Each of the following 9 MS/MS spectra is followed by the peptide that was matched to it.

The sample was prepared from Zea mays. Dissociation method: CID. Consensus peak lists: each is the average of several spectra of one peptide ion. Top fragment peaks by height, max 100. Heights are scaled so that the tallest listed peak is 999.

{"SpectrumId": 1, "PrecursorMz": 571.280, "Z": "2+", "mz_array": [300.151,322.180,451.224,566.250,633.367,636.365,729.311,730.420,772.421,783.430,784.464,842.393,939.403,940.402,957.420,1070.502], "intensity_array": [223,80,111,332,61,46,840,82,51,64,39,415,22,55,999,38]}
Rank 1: ALDLYDEFR (prob. 99%)
Calculated mass: 1140.5451 Da; Order not shown by the fragments: F8-R9
Interpreted peaks:
mz,ion
322.180,y2 +FR
451.224,y3 +E
566.250,y4 +D
729.311,y5 +Y
842.393,y6 +L
957.420,y7 +D
1070.502,y8 +L
300.151,b3 +ALD
939.403,y7-H2O

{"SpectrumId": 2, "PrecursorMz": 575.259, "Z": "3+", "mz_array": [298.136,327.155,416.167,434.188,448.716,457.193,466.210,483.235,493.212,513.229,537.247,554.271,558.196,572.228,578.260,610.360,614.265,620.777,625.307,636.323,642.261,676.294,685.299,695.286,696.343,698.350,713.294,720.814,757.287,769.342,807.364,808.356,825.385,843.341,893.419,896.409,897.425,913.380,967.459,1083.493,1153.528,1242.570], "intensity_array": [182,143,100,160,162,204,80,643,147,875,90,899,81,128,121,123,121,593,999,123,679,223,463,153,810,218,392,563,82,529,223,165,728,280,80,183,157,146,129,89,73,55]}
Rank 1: ADPAESADAAEAAAGNHR (prob. 99%)
Calculated mass: 1722.7558 Da; Order not shown by the fragments: A1-D2, G15-R18
Interpreted peaks:
mz,ion
483.235,y4
554.271,y5 +A
625.307,y6 +A
696.343,y7 +A
825.385,y8 +E
896.409,y9 +A
448.716,y9++
967.459,y10 +A
1153.528,y12 +AD
620.777,y13++ +S
685.299,y14++ +E
720.814,y15++ +A
769.342,y16++ +P
513.229,y16+++
642.261,b7
757.287,b8 +D
466.210,y4-NH3
537.247,y5-NH3
807.364,y8-H2O
808.356,y8-NH3
676.294,y14-H2O++
614.265,a7
298.136,internal PAE
897.425,y9 isotope

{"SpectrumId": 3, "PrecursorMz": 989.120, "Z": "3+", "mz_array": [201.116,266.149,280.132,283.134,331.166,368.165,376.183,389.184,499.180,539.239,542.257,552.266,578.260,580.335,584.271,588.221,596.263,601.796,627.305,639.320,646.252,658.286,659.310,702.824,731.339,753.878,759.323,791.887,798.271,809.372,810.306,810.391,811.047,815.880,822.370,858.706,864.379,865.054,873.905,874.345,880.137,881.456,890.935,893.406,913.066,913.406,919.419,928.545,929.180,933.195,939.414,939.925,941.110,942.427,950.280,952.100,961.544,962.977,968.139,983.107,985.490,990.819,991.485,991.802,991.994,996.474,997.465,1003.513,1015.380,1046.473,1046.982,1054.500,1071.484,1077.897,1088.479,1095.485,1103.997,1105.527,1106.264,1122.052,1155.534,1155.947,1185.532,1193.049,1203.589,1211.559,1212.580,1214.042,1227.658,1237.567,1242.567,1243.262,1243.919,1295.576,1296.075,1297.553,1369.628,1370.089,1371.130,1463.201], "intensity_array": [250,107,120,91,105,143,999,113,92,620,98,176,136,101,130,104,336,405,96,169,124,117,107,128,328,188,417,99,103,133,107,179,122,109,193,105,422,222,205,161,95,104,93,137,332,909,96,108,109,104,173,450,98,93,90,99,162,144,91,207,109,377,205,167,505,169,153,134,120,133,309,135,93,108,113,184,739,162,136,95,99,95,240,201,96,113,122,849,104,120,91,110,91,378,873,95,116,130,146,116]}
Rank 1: DLFYGYDTLMENVSDPSHIEFAHHK (prob. 99%)
Calculated mass: 2964.3389 Da; Order not shown by the fragments: D1-L2, T8-L9, N12-V13, S17-H18, I19-E20, F21-K25
Interpreted peaks:
mz,ion
639.320,y5
881.456,y7 +IE
1105.527,y9 +SH
601.796,y10++ +P
659.310,y11++ +D
702.824,y12++ +S
809.372,y14++ +NV
873.905,y15++ +E
939.414,y16++ +M
1046.473,y18++ +TL
1103.997,y19++ +D
1185.532,y20++ +Y
1214.042,y21++ +G
1295.576,y22++ +Y
913.066,y23+++ +F
376.183,b3 +DLF
539.239,b4 +Y
596.263,b5 +G
759.323,b6 +Y
874.345,b7 +D
1088.479,b9 +TL
1095.485,y19-NH3++
578.260,b5-H2O
201.116,a2
731.339,a6
983.107,parent-H2O+++
499.180,internal YGYD
913.406,y23+++ isotope
1046.982,y18++ isotope
1296.075,y22++ isotope

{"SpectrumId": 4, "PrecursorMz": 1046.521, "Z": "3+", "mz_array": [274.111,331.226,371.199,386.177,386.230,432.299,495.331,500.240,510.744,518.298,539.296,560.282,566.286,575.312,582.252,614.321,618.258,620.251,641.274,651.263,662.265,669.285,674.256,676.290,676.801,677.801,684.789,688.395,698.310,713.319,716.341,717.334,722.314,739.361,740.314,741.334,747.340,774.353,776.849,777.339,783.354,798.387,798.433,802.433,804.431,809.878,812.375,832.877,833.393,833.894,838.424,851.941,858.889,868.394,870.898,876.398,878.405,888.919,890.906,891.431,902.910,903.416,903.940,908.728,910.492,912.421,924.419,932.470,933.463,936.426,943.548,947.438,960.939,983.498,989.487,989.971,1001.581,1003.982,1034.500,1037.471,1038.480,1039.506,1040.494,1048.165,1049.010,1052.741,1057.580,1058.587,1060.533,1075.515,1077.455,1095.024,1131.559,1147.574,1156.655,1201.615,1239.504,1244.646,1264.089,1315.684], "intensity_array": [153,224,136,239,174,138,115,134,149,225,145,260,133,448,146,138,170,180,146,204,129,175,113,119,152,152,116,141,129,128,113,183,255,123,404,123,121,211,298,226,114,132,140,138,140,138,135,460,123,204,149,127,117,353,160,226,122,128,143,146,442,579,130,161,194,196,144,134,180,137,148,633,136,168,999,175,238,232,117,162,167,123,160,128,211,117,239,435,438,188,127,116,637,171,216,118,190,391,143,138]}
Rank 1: AGHASSASAPSEADLAQLSAAIAAGEDLGPFVR (prob. 99%)
Calculated mass: 3136.5425 Da; Order not shown by the fragments: A1-A7, P10-S11, E12-D14, A16-L18, E26-D27, P30-R33
Interpreted peaks:
mz,ion
518.298,y4
575.312,y5 +G
688.395,y6 +L
932.470,y8 +ED
989.487,y9 +G
1060.533,y10 +A
1131.559,y11 +A
566.286,y11++
1244.646,y12 +I
1315.684,y13 +A
582.252,b7
669.285,b8 +S
740.314,b9 +A
924.419,b11 +PS
1239.504,b14 +EAD
620.251,b14++
676.801,b15++ +L
832.877,b18++ +AQL
876.398,b19++ +S
947.438,b21++ +AA
1003.982,b22++ +I
1039.506,b23++ +A
614.321,y12-NH3++
1034.500,y21-NH3++
651.263,b8-H2O
722.314,b9-H2O
902.910,b20-H2O++
903.416,b20-NH3++
1095.024,b25-NH3++
1040.494,parent-H2O+++

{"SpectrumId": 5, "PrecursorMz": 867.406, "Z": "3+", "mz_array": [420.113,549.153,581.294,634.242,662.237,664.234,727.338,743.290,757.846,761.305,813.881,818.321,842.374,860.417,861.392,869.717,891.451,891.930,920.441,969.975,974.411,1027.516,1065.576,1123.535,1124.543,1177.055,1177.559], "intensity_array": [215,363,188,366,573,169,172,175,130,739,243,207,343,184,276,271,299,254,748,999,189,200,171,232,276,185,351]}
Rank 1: C[Carbamidomethyl]SGDEIVGGVLEFNPAIDGQHTER (prob. 90%)
Calculated mass: 2599.1973 Da; Order not shown by the fragments: C1-S2, G3-D4, G9-V10, L11-N14, P15-D18, G19-R24
Interpreted peaks:
mz,ion
727.338,y6
1123.535,y10
813.881,y14++
891.930,y16++ +GV
920.441,y17++ +G
969.975,y18++ +V
1177.055,y22++
420.113,b4
549.153,b5 +E
662.237,b6 +I
761.305,b7 +V
818.321,b8 +G
974.411,b10 +GV
743.290,b7-H2O
634.242,a6
861.392,parent-H2O+++
1124.543,y10 isotope
1177.559,y22++ isotope

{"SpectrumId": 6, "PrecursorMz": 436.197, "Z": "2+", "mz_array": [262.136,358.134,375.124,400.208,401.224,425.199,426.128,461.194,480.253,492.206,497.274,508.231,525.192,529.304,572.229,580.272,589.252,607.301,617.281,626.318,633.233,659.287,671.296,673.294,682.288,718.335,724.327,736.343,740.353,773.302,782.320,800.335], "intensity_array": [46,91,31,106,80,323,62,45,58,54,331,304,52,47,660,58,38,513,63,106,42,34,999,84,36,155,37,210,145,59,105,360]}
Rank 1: AEVM[Oxidation]YDK (prob. 99%)
Calculated mass: 870.3793 Da; Order not shown by the fragments: D6-K7
Interpreted peaks:
mz,ion
262.136,y2 +DK
425.199,y3 +Y
572.229,y4 +M[Oxidation]
671.296,y5 +V
800.335,y6 +E
508.231,y4-CH4SO
607.301,y5-CH4SO
736.343,y6-CH4SO
782.320,y6-H2O
426.128,internal M[Oxidation]YD
525.192,internal VM[Oxidation]YD

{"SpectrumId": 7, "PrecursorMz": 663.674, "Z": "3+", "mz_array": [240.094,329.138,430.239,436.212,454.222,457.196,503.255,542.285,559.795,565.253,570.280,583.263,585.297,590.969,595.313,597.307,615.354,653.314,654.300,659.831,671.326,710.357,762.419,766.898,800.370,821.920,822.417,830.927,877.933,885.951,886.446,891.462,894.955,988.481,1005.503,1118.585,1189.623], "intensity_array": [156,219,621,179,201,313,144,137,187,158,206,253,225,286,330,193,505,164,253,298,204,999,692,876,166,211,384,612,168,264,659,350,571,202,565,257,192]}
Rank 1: AEQQLTEALNEFGKPWK (prob. 99%)
Calculated mass: 1988.0003 Da; Order not shown by the fragments: A1-E2, G13-K14, P15-K17
Interpreted peaks:
mz,ion
430.239,y3 +PWK
615.354,y5 +GK
762.419,y6 +F
891.462,y7 +E
1005.503,y8 +N
503.255,y8++
1118.585,y9 +L
559.795,y9++
1189.623,y10 +A
595.313,y10++
659.831,y11++ +E
710.357,y12++ +T
766.898,y13++ +L
830.927,y14++ +Q
894.955,y15++ +Q
329.138,b3 +AEQ
457.196,b4 +Q
570.280,b5 +L
671.326,b6 +T
800.370,b7 +E
988.481,y8-NH3
821.920,y14-H2O++
822.417,y14-NH3++
885.951,y15-H2O++
886.446,y15-NH3++
653.314,b6-H2O
654.300,b6-NH3
542.285,a5

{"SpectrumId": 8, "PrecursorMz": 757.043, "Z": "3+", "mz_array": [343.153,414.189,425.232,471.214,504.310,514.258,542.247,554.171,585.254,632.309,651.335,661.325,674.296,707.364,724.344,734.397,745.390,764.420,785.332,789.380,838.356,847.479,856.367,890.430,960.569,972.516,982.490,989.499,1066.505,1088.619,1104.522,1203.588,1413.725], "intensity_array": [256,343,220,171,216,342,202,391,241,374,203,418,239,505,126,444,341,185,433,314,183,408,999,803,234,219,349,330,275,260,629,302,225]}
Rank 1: AAEAAGADQAPLVDVTQFGYFK (prob. 99%)
Calculated mass: 2268.1063 Da; Order not shown by the fragments: A1-A4, D8-Q9, P11-L12, G19-K22
Interpreted peaks:
mz,ion
514.258,y4
661.325,y5 +F
789.380,y6 +Q
890.430,y7 +T
989.499,y8 +V
1104.522,y9 +D
1203.588,y10 +V
1413.725,y12 +PL
707.364,y12++
343.153,b4
414.189,b5 +A
471.214,b6 +G
542.247,b7 +A
785.332,b9 +DQ
856.367,b10 +A
1066.505,b12 +PL
838.356,b10-H2O
425.232,internal PLVD

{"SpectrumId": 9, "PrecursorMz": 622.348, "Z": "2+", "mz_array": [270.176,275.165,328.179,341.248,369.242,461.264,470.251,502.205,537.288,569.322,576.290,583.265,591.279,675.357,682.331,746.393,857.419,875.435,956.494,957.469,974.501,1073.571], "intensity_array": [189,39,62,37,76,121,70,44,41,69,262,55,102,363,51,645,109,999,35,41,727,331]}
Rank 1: AVVVEAVDSVQK (prob. 99%)
Calculated mass: 1242.6820 Da; Order not shown by the fragments: A1-V2, S9-V10, Q11-K12
Interpreted peaks:
mz,ion
275.165,y2 +QK
461.264,y4 +SV
576.290,y5 +D
675.357,y6 +V
746.393,y7 +A
875.435,y8 +E
974.501,y9 +V
1073.571,y10 +V
537.288,y10++
270.176,b3 +AVV
369.242,b4 +V
569.322,b6 +EA
857.419,y8-H2O
956.494,y9-H2O
957.469,y9-NH3
341.248,a4
328.179,internal VVE